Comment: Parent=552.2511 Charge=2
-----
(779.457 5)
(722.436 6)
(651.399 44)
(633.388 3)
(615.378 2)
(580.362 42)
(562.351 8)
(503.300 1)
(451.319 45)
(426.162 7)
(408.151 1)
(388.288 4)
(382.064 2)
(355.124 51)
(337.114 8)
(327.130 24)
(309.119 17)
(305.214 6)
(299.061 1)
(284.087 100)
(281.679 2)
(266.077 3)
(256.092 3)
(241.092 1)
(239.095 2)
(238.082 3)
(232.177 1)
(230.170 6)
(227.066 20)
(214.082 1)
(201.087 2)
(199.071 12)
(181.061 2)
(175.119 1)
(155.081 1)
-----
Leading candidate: [+42.0106]-S[+79.9663]DGAAEK[+304.2071]
P(correct): 99%
Modifications: acetylation on the N-terminus, phosphorylation on S1 and a TMTpro tag on K7
Formula: C36[13C]7H72N9[15N]2O20P
Calculated mass: 1102.4868 Da
Mass error: +0.7 ppm
Explained intensity: 78%
Source protein: Serine/threonine-protein kinase WNK1 (Wnk1, P83741)
Location: 2-8
Species: Mus musculus
Precursor neutral mass: 1102.488 Da
Stretches of unproven order: S1-D2
Fragment assignments: 201.09 [internal AE], 227.07 [b2-98], 284.09 [b3-98], 305.21 [cleaved tag], 355.12 [b4-98], 382.06 [b3], 426.16 [b5-98], 451.32 [y1], 562.35 [y2-18], 580.36 [y2], 633.39 [y3-18], 651.40 [y3], 722.44 [y4], 779.46 [y5]

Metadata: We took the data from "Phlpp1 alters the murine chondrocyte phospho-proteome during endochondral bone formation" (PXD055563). organism=Mus musculus. Sample conditions: material: chondrocytes; extract: phosphopeptide enriched (Fe-NTA); fraction: 09. Proteins were digested with trypsin. The measurements were made on Orbitrap Fusion Lumos.